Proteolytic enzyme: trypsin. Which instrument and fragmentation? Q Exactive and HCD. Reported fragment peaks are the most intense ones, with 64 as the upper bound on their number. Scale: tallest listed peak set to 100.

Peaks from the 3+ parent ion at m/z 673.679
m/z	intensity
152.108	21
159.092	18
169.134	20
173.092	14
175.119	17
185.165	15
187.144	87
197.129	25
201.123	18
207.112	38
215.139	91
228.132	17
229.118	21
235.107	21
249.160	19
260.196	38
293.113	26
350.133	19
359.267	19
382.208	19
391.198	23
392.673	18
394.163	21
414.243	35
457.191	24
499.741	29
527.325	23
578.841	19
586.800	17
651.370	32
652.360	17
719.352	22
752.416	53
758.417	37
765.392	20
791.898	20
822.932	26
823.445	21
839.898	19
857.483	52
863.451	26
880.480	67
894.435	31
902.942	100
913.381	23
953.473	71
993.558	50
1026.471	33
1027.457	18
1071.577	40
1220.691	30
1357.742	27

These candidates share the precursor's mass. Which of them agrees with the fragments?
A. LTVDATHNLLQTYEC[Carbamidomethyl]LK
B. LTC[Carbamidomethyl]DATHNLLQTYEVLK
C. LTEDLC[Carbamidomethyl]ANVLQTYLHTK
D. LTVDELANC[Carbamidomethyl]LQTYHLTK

Answer: B (LTC[Carbamidomethyl]DATHNLLQTYEVLK). For the b and y ions, the match counts are 4 for A, 15 for B, 3 for C and 3 for D.

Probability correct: 99%
Assignments: {"internal AT": 173.092, "a2": 187.144, "b2-H2O": 197.129, "internal EV-CO": 201.123, "b2": 215.139, "internal NL": 228.132, "internal EV": 229.118, "y2": 260.196, "internal YE": 293.113, "y3": 359.267, "internal TYE": 394.163, "b8^2": 457.191, "y5": 651.370, "y6": 752.416, "y14^2": 822.932, "y7-NH3": 863.451, "y7": 880.480, "y15-NH3^2": 894.435, "y15^2": 902.942, "b8": 913.381, "y16^2": 953.473, "y8": 993.558, "b9": 1026.471, "y10": 1220.691, "y11": 1357.742}